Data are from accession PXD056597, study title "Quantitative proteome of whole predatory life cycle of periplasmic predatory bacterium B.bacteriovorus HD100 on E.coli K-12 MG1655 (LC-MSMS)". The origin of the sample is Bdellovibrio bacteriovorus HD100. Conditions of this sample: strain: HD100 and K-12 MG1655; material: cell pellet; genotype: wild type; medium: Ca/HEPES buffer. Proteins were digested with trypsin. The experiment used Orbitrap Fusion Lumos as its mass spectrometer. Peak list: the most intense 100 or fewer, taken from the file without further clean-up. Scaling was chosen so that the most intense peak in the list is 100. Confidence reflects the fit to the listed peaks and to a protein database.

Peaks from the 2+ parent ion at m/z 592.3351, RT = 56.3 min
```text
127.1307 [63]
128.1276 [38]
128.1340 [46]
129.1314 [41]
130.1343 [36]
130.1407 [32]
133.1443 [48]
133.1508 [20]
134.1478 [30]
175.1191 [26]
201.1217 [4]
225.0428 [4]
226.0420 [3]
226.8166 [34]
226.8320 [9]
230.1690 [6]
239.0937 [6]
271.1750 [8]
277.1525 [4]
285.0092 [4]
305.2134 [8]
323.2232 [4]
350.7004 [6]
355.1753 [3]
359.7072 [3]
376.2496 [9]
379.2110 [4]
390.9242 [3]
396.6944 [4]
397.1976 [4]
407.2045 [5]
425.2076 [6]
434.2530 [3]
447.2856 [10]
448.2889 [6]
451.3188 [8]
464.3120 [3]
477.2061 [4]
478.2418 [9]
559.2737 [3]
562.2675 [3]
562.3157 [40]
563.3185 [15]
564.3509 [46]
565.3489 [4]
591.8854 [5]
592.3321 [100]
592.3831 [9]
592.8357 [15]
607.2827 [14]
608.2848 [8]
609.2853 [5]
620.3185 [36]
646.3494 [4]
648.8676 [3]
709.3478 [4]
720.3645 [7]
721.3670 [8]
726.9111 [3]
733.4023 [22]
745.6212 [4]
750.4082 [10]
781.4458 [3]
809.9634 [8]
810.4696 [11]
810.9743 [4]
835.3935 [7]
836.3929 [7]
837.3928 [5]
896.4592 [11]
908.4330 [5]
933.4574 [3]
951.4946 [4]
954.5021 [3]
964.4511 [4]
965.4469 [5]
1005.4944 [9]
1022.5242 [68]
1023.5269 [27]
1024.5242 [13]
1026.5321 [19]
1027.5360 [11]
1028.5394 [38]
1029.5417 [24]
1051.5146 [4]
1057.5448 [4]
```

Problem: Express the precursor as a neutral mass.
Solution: Evaluating 2 × (m/z − 1.00728) gives 1182.656 Da.

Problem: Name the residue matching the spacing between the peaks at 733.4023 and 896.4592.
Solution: Observed difference: 163.0569. Matching residue: tyrosine (Y). Residue mass: 163.0633.

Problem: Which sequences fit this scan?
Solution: [+304.2071]-EADLYLR
Est. probability: 85%
Competing matches: none close

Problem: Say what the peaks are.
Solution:
m/z 175.1191: y1
m/z 564.3509: y4
m/z 750.4082: y6
m/z 434.2530: b1
m/z 620.3185: b3
m/z 733.4023: b4
m/z 896.4592: b5
m/z 271.1750: y2-NH3
m/z 592.3321: parent(2+)
m/z 305.2134: tag ion
m/z 127.1307: reporter
m/z 128.1276: reporter
m/z 128.1340: reporter
m/z 129.1314: reporter
m/z 130.1343: reporter
m/z 130.1407: reporter
m/z 133.1443: reporter
m/z 133.1508: reporter
m/z 134.1478: reporter
m/z 565.3489: y4 iso1
m/z 592.8357: parent(2+) iso1
Probable co-eluting peptide: [+304.2071]-AADM[+15.9949]TGADIEAMTR, charge 3, m/z 591.62; its peaks: y3 407.2045, b2 447.2856, y4 478.2418, b3 562.3157, y5 607.2827, b4 709.3478, y6 720.3645, y7 835.3935